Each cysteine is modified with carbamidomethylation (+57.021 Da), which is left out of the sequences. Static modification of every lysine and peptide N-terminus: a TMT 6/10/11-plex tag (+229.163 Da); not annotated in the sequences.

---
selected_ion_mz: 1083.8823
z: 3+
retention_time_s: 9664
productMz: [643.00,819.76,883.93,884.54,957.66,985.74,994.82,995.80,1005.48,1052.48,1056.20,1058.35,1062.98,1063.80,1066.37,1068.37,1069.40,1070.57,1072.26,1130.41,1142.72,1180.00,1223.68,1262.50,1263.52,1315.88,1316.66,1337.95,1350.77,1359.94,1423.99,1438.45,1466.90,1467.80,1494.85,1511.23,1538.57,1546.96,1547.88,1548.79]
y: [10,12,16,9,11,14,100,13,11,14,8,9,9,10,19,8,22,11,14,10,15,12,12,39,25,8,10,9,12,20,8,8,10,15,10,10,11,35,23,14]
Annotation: no ion series assigned
What it could be: unknown

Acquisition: Taxonomy: Homo sapiens. Proteins were digested with trypsin. Instrument: Orbitrap Fusion Lumos, CID. Fragment tolerance: 0.5 m/z.